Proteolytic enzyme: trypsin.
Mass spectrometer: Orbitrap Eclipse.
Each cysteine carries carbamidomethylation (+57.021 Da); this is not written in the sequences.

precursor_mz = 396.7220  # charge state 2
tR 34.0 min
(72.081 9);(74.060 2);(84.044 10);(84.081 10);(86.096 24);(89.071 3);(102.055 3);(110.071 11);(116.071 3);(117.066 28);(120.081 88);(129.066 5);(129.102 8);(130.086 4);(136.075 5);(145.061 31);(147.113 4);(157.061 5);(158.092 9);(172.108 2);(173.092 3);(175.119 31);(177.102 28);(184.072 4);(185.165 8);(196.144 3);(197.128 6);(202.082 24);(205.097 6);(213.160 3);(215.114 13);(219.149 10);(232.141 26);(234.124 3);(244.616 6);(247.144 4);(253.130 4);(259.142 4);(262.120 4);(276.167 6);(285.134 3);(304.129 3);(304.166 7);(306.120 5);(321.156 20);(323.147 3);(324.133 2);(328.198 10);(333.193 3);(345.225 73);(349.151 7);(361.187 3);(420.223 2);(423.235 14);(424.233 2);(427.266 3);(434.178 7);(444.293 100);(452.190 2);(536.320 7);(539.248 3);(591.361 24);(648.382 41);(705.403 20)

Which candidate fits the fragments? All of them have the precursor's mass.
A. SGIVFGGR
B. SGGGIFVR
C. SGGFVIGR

C = SGGFVIGR. Matched b and y fragment ions: 5 for A, 6 for B and 10 for C.

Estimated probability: 0.99
Identified fragments:
ion	m/z
immonium V	72.081
immonium L/I	86.096
a_2	117.066
immonium F	120.081
b_2	145.061
y_1-NH3	158.092
y_1	175.119
int(GF-CO)	177.102
b_3-H2O	184.072
int(VI-CO)	185.165
b_3	202.082
int(GF)	205.097
int(VI)	213.160
y_2-NH3	215.114
int(FV-CO)	219.149
y_2	232.141
int(FV)	247.144
int(GGF)	262.120
int(GFV)	304.166
a_4	321.156
y_3-NH3	328.198
y_3	345.225
b_4	349.151
int(GGFV)	361.187
y_4-NH3	427.266
y_4	444.293
y_5	591.361
y_6	648.382
y_7	705.403
Further peaks fit a co-eluting peptide: EGHQVTLFTR (3+, m/z 396.54): y_2 276.167, b_3 324.133, y_3 423.235, b_4 452.190, y_4 536.320